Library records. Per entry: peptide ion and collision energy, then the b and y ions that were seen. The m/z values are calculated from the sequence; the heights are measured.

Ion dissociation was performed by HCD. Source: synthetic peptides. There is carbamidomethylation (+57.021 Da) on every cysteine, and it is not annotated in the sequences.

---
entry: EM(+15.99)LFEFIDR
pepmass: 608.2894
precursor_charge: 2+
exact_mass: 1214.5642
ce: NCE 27
MZ: [175.119,277.085,290.146,390.169,403.230,413.708,470.250,537.238,543.768,550.298,666.280,679.341,826.409,939.493]
h: [17,43,26,13,29,4,5,3,5,82,1,100,89,74]
ion: ["y1","b2","y2","b3","y3","y6²⁺","y7²⁺","b4","y8²⁺","y4","b5","y5","y6","y7"]

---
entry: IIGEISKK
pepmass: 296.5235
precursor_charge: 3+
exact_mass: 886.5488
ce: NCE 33
MZ: [147.113,227.175,238.166,275.208,284.197,331.198,362.240,475.324,604.366,661.388]
h: [45,6,5,49,4,5,100,59,12,76]
ion: ["y1","b2","y4²⁺","y2","b3","y6²⁺","y3","y4","y5","y6"]

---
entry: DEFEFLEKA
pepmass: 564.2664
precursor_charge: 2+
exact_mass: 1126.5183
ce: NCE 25
MZ: [218.150,245.077,347.193,392.145,442.232,460.277,519.743,521.188,607.345,668.256,736.388,781.340,883.456,910.383]
h: [24,84,14,17,20,18,2,14,45,8,44,8,100,9]
ion: ["y2","b2","y3","b3","y7²⁺","y4","b8²⁺","b4","y5","b5","y6","b6","y7","b7"]

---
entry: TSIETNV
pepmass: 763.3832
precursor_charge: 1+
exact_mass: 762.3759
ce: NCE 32
MZ: [189.087,232.129,302.171,333.177,431.214,462.219,532.261]
h: [72,70,62,47,100,17,23]
ion: ["b2","y2","b3","y3","b4","y4","b5"]

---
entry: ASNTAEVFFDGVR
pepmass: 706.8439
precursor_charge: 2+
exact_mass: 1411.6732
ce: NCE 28
MZ: [159.076,175.119,273.119,274.187,331.209,374.167,445.204,446.236,574.247,593.304,673.315,740.373,820.384,839.441,968.484,1039.521,1140.568,1254.611]
h: [7,8,7,2,31,18,9,10,10,29,4,84,2,63,100,70,24,5]
ion: ["b2","y1","b3","y2","y3","b4","b5","y4","b6","y5","b7","y6","b8","y7","y8","y9","y10","y11"]

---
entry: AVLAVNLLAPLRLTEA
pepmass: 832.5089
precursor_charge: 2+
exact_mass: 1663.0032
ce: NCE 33
MZ: [171.113,284.197,355.234,454.302,568.345,589.330,681.429,702.414,794.513,799.467,870.504,983.588,1096.672,1210.715,1231.788,1309.784,1344.873,1380.821,1493.905]
h: [36,82,77,13,10,6,12,2,2,83,100,77,52,75,2,23,2,15,4]
ion: ["b2","b3","b4","b5","b6","y5","b7","y6","b8","y7","y8","y9","y10","y11","b12","y12","b13","y13","y14"]

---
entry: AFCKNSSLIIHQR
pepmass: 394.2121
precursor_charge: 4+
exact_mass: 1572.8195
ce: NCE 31
MZ: [175.119,219.113,220.622,277.164,303.178,333.706,379.143,390.248,399.235,433.764,440.236,452.579,477.280,501.601,534.301,553.320,598.349,621.281,666.405,678.364,779.489,866.521,953.553,1067.596]
h: [19,8,30,21,29,16,2,9,3,7,97,13,6,4,7,100,8,1,38,2,7,4,4,3]
ion: ["y1","b2","y3²⁺","y4²⁺","y2","y5²⁺","b3","y6²⁺","y10³⁺","y7²⁺","y3","y11³⁺","y8²⁺","y12³⁺","y9²⁺","y4","y10²⁺","b5","y5","y11²⁺","y6","y7","y8","y9"]

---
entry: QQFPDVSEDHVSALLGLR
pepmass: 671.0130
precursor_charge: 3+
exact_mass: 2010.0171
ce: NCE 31
MZ: [175.119,257.124,345.224,404.193,458.309,483.298,540.812,571.393,605.333,642.430,648.849,698.383,729.462,755.897,804.423,828.530,877.957,965.589,1080.616,1209.659,1296.691]
h: [11,17,11,7,9,10,5,9,3,12,28,29,71,24,100,28,34,14,8,5,8]
ion: ["y1","b2","y3","b3","y4","y9²⁺","y10²⁺","y5","y11²⁺","y6","y12²⁺","y13²⁺","y7","y14²⁺","y15²⁺","y8","y16²⁺","y9","y10","y11","y12"]